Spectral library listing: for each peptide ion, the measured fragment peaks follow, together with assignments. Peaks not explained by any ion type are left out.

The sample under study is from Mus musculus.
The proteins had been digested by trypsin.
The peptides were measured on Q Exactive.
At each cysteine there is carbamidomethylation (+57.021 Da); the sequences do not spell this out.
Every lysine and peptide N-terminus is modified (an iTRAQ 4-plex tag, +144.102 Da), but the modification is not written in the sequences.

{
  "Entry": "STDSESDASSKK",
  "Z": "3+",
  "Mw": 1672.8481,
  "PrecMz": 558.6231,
  "peak_list": [[145.108, 69, "cleaved tag"], [204.146, 12, "a1"], [232.140, 34, "b1"], [291.215, 100, "y1"], [325.727, 14, "y3^2"], [404.760, 96, "y5^2"], [448.215, 39, "b3"], [497.278, 16, "y7-NH3^2"], [505.791, 23, "y7^2"], [552.622, 12, "p-H2O^3"], [552.956, 17, "p-H2O^3 iso1"], [613.828, 37, "y9^2"], [737.475, 18, "y4"], [808.514, 17, "y5"], [866.351, 24, "b7"]]
}
Match confidence: 99%

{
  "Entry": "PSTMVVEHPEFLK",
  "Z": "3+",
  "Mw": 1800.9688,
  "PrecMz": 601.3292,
  "peak_list": [[102.055, 12, "immonium E"], [104.053, 10, "immonium M"], [110.071, 95, "immonium H"], [120.081, 27, "immonium F"], [145.108, 60, "cleaved tag"], [199.108, 22, "int. PE-CO"], [227.103, 31, "int. PE"], [291.215, 100, "y1"], [374.174, 15, "int. PEF"], [386.288, 11, "y2-H2O"], [389.234, 16, "y5^2"], [404.299, 51, "y2"], [448.759, 9, "y6-H2O^2"], [504.261, 11, "b8-H2O^2"], [513.264, 10, "b8^2"], [533.287, 13, "a4"], [551.368, 60, "y3"], [561.282, 49, "b4"], [632.358, 11, "a5"], [660.351, 88, "b5"], [662.401, 17, "y4-H2O"], [680.411, 31, "y4"], [759.418, 48, "b6"], [777.463, 98, "y5"], [888.462, 61, "b7"]]
}
Match confidence: 99%

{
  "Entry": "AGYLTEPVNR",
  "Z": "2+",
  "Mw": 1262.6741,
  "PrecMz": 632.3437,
  "peak_list": [[136.076, 16, "immonium Y"], [145.108, 48, "cleaved tag"], [158.093, 7, "y1-NH3"], [169.134, 10, "int. PV-CO"], [175.119, 40, "y1"], [188.150, 19, "a1"], [197.129, 10, "int. PV"], [216.146, 19, "b1"], [272.135, 23, "y2-NH3"], [273.168, 16, "b2"], [289.162, 7, "y2"], [311.171, 10, "int. PVN"], [408.237, 68, "a3"], [436.231, 66, "b3"], [468.256, 40, "y4-NH3"], [485.283, 100, "y4"], [521.321, 11, "a4"], [549.316, 29, "b4"], [614.326, 14, "y5"], [650.365, 9, "b5"], [715.377, 44, "y6"], [761.396, 10, "b6-H2O"], [779.406, 26, "b6"], [828.459, 40, "y7"], [991.524, 14, "y8"], [1048.542, 60, "y9"]]
}
Match confidence: 99%

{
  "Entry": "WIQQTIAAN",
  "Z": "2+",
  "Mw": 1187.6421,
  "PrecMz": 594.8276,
  "peak_list": [[133.061, 93, "y1"], [145.108, 29, "cleaved tag"], [187.071, 33, "y2-NH3"], [204.098, 30, "y2"], [331.189, 42, "b1"], [444.273, 48, "b2"], [544.337, 12, "a3"], [572.332, 89, "b3"], [700.390, 66, "b4"], [783.427, 100, "b5-H2O"], [801.438, 49, "b5"], [896.514, 12, "b6-H2O"]]
}
Match confidence: 99%